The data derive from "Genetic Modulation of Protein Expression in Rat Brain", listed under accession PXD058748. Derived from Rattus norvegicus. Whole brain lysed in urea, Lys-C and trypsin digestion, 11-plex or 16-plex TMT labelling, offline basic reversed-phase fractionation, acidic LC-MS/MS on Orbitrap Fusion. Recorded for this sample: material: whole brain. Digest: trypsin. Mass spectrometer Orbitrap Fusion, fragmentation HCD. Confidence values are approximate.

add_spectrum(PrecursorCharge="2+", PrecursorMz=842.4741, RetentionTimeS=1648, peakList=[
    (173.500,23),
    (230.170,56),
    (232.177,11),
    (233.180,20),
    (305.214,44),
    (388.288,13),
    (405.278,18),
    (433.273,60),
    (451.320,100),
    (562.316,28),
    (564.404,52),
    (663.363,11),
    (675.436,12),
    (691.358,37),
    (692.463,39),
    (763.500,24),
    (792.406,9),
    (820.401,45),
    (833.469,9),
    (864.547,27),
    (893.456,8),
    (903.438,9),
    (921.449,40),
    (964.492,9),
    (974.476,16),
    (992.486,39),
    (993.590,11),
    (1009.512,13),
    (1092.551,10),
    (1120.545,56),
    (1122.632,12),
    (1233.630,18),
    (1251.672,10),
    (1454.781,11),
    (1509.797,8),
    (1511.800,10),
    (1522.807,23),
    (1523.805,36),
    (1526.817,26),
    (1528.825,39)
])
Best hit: (+304.21)-QEEETAQLK(+304.21) [0.99]
PTMs: a TMTpro tag on the N-terminus and a TMTpro tag on K9
Molecular formula: C60[13C]14H124N14[15N]4O25
Bonds covered: 8 of 8
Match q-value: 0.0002
From protein: RAB GTPase activating protein 1-like (Rabgap1l, A0A8I6AXS5)
Taxon: Rattus norvegicus
Neutral mass: 1682.934 Da
Order taken from the database: none
Labelled peaks: 451.320 (y1) | 564.404 (y2) | 692.463 (y3) | 763.500 (y4) | 864.547 (y5) | 993.590 (y6) | 1122.632 (y7) | 1251.672 (y8) | 433.273 (b1) | 562.316 (b2) | 691.358 (b3) | 820.401 (b4) | 921.449 (b5) | 992.486 (b6) | 1120.545 (b7) | 1233.630 (b8) | 675.436 (y3-NH3) | 903.438 (b5-H2O) | 974.476 (b6-H2O) | 405.278 (a1) | 663.363 (a3) | 792.406 (a4) | 893.456 (a5) | 964.492 (a6) | 1092.551 (a7) | 833.469 (prec-H2O 2+) | 305.214 (tag ion)